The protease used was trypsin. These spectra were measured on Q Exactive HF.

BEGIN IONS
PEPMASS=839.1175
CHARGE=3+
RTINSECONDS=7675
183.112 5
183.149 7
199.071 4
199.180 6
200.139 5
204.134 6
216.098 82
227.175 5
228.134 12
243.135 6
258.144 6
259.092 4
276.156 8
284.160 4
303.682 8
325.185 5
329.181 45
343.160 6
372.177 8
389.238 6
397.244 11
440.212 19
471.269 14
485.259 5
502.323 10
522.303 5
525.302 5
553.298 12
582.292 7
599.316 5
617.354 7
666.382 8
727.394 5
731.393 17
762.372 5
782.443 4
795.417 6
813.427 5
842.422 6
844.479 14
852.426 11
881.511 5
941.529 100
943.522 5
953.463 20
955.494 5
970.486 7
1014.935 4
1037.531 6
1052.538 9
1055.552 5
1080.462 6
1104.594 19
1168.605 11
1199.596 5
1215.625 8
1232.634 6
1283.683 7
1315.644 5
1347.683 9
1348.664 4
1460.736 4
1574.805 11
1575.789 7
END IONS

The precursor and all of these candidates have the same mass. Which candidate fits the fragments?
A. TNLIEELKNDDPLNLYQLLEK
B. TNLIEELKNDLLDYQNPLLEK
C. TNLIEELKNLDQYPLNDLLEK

C fits best. Ion matches (b and y): 11 for A, 13 for B and 16 for C.

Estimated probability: 99%
Labelled peaks:
b8+ 941.53
b2+ 216.10
b3+ 329.18
y9+ 1104.59
int PLND 440.21
y6+ 731.39
b8++ 471.27
y7+ 844.48
b5-H2O+ 553.30
int NL 228.13
b13+ 1574.81
y4+ 502.32
y11+ 1347.68
y10-NH3+ 1215.63
int IEE 372.18
int PLNDLL 666.38
y2+ 276.16
b11+ 1283.68
y5+ 617.35
int LI-CO 199.18
y3+ 389.24
int NLD 343.16
y2-H2O+ 258.14
y17++ 1037.53
int IE 243.14
b7-H2O+ 795.42
int LIEE 485.26
int NL-CO 200.14
int PLN 325.19
b7+ 813.43
int LI 227.18
b2-NH3+ 199.07
int EE 259.09